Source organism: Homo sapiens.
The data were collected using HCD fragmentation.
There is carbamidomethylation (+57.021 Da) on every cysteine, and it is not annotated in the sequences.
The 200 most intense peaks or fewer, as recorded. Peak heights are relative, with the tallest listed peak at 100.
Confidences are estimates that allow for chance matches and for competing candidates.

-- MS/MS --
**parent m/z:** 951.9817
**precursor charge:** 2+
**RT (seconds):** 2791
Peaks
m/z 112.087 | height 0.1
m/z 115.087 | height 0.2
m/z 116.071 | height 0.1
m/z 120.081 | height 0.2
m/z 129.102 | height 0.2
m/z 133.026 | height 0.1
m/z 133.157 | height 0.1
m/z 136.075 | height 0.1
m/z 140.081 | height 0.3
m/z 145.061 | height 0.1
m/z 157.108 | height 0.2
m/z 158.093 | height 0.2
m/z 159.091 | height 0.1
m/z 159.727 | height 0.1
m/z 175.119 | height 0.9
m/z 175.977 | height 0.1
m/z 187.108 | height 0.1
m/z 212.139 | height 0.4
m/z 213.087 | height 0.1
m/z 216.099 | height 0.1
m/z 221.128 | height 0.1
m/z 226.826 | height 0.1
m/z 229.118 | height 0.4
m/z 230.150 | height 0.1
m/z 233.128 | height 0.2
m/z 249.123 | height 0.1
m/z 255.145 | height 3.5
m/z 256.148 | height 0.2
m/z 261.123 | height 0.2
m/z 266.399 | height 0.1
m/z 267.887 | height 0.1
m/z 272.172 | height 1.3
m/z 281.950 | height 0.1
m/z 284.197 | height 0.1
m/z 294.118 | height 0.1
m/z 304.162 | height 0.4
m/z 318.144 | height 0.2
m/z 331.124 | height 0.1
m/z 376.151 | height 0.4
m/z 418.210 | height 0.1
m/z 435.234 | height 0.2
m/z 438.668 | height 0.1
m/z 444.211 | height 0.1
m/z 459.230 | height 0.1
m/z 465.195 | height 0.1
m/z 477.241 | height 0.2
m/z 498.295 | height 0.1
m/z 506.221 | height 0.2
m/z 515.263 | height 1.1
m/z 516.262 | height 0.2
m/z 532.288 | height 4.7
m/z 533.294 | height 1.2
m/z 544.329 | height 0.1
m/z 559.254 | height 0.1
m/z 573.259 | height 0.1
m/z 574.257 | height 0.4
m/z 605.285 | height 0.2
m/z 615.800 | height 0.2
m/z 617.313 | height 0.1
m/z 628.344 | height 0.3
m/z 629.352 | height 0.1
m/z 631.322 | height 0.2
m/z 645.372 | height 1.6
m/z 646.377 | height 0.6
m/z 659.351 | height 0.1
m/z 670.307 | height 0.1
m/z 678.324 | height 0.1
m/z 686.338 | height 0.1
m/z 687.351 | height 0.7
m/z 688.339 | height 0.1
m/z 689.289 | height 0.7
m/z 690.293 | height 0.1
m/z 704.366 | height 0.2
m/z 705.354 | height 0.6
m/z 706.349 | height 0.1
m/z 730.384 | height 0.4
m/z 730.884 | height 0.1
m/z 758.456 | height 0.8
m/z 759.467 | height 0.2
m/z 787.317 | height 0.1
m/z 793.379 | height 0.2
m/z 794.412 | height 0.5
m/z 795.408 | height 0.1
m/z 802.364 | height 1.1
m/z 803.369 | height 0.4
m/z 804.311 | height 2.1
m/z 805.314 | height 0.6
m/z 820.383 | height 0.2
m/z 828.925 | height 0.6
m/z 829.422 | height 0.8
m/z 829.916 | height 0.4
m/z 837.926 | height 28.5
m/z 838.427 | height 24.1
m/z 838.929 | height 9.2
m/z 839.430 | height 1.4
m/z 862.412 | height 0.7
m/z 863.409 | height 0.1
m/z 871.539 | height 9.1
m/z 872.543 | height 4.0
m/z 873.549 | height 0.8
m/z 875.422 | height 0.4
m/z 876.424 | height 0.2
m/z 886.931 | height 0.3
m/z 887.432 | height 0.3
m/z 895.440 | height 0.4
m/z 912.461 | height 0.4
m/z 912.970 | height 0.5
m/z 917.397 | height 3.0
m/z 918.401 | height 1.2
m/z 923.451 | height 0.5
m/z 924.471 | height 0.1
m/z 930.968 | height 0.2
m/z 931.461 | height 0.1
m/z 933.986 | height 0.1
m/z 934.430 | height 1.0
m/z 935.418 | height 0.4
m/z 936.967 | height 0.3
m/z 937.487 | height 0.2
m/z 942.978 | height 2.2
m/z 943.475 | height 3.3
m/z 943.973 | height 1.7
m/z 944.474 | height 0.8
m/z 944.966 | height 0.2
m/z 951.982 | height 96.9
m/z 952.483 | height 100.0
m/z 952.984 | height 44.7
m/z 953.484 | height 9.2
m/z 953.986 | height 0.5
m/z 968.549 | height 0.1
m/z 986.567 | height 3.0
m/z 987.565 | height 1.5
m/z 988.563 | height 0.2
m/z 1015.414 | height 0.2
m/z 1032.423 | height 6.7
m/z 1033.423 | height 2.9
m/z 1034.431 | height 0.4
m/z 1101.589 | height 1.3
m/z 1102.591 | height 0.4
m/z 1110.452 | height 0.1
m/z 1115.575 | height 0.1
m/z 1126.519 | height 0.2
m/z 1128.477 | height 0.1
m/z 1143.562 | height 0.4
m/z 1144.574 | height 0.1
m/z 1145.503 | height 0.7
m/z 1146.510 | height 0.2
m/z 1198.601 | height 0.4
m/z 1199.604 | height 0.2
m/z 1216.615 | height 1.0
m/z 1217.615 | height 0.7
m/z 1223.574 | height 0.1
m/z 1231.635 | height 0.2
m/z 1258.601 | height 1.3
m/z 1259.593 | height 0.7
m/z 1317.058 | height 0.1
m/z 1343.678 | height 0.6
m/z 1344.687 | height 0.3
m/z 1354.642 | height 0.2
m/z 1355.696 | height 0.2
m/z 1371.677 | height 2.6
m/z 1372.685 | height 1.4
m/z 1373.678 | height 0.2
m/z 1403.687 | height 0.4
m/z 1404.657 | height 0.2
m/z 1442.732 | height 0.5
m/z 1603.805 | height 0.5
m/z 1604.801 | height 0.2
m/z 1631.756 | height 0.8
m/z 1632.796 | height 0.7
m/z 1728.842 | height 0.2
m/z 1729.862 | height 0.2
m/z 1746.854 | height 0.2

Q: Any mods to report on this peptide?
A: No, none to report.

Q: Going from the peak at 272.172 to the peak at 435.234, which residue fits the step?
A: The interval measures 163.062 and matches tyrosine (Y), residue mass 163.063.

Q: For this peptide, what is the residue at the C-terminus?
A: Arginine, i.e. R.

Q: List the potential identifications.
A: LDSGASRDDDLLLPYPR
ID confidence: confident

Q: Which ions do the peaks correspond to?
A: 112.087 immonium R-17, 136.075 immonium Y, 145.061 SG internal, 157.108 y1-18, 158.093 y1-17, 175.119 y1, 216.099 SGA internal, 229.118 b2, 233.128 PY-28 internal, 255.145 y2-17, 256.148 y2-17 isotope, 261.123 PY internal, 272.172 y2, 331.124 DSGA internal, 418.210 y3-17, 435.234 y3, 444.211 b5, 515.263 y4-17, 516.262 y4-17 isotope, 532.288 y4, 533.294 y4 isotope, 573.259 b11(2+), 628.344 y5-17, 629.352 y5-17 isotope, 645.372 y5, 646.377 y5 isotope, 686.338 b13(2+), 730.384 y12(2+), 730.884 y12(2+) isotope, 758.456 y6, 794.412 y14(2+), 802.364 b8, 803.369 b8 isotope, 828.925 y15-18(2+), 829.422 y15-18(2+) isotope, 829.916 y15-18(2+) 2nd isotope, 837.926 y15(2+), 838.427 y15(2+) isotope, 838.929 y15(2+) 2nd isotope, 839.430 y15(2+) 3rd isotope, 871.539 y7, 872.543 y7 isotope, 873.549 y7 2nd isotope, 886.931 y16-17(2+), 887.432 y16-17(2+) isotope, 895.440 y16(2+), 917.397 b9, 918.401 b9 isotope, 942.978 precursor-18(2+), 943.475 precursor-17(2+), 943.973 precursor-17(2+) isotope, 944.474 precursor-17(2+) 2nd isotope, 951.982 precursor(2+), 952.483 precursor(2+) isotope, 952.984 precursor(2+) 2nd isotope, 953.484 precursor(2+) 3rd isotope, 968.549 y8-18, 986.567 y8, 987.565 y8 isotope, 988.563 y8 2nd isotope, 1032.423 b10, 1033.423 b10 isotope, 1034.431 b10 2nd isotope, 1101.589 y9, 1102.591 y9 isotope, 1128.477 b11-17, 1145.503 b11, 1146.510 b11 isotope, 1198.601 y10-18, 1199.604 y10-18 isotope, 1216.615 y10, 1217.615 y10 isotope, 1258.601 b12, 1343.678 a13, 1344.687 a13 isotope, 1354.642 b13-17, 1355.696 y11-17, 1371.677 b13, 1372.685 b13 isotope, 1373.678 b13 2nd isotope, 1442.732 y12-17, 1728.842 b16

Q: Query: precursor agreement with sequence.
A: m/z calculated: 951.9814. Resulting error: +0.3 ppm.

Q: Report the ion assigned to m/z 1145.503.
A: For m/z 1145.503, the assignment is b11: the first 11 residues (LDSGASRDDDL), charge 1+.

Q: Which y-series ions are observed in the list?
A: y1, y2, y3, y4, y5, y6, y7, y8, y9, y10, y12, y14, y15 and y16.